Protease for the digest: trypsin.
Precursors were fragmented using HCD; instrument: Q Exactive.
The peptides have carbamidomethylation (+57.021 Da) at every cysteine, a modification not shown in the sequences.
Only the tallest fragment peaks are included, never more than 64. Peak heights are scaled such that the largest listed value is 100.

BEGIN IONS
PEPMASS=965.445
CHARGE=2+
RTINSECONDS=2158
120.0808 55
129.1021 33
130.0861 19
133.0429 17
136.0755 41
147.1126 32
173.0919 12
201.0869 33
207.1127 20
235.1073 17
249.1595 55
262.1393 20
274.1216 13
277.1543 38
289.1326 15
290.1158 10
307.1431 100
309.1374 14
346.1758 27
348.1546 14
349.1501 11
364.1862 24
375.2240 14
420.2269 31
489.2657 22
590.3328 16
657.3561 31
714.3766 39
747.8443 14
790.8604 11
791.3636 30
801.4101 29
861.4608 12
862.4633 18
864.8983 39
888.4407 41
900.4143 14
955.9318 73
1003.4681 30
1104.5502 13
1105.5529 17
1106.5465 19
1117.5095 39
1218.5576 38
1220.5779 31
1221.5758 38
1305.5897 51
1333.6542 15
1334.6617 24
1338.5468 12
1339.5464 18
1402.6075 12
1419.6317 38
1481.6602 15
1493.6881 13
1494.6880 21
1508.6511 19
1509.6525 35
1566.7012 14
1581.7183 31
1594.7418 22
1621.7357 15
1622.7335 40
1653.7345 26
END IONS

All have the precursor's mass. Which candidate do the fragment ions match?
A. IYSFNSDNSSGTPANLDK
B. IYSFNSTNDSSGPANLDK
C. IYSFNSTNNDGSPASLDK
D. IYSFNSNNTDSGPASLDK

B; IYSFNSTNDSSGPANLDK.

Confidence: very strong, 99%
Peak assignments: 120.0808 = imm F, 129.1021 = y1-H2O, 130.0861 = y1-NH3, 136.0755 = imm Y, 147.1126 = y1, 207.1127 = internal SF-CO, 235.1073 = internal SF, 249.1595 = a2, 262.1393 = y2, 277.1543 = b2, 346.1758 = b3-H2O, 349.1501 = internal SFN, 364.1862 = b3, 375.2240 = y3, 489.2657 = y4, 657.3561 = y6, 714.3766 = y7, 801.4101 = y8, 888.4407 = y9, 1003.4681 = y10, 1117.5095 = y11, 1218.5576 = y12, 1305.5897 = y13, 1402.6075 = y14-NH3, 1419.6317 = y14, 1566.7012 = y15, 1653.7345 = y16